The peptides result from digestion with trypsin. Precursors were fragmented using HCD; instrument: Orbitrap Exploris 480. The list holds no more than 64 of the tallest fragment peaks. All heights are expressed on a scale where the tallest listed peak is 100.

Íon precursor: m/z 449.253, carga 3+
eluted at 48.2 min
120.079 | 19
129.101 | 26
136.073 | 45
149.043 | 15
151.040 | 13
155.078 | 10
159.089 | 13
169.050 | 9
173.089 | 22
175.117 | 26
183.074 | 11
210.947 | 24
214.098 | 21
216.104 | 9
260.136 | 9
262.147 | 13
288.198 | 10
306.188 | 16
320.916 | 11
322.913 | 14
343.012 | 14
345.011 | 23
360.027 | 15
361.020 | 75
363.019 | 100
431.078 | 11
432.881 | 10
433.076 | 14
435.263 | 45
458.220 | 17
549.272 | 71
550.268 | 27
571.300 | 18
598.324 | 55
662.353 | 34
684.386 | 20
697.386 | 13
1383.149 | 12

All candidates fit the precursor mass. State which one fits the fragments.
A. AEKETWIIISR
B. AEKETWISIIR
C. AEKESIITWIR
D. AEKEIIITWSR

AEKEIIITWSR, candidate D. The counts of b and y ions that match are 3 for A, 3 for B, 3 for C and 7 for D.

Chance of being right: 99%
Fragment annotation:
549.272 y4
662.353 y5
175.117 y1
173.089 a2
684.386 b6
571.300 b5
458.220 b4
159.089 W immonium
262.147 y2
183.074 b2-H2O
216.104 y3-NH3++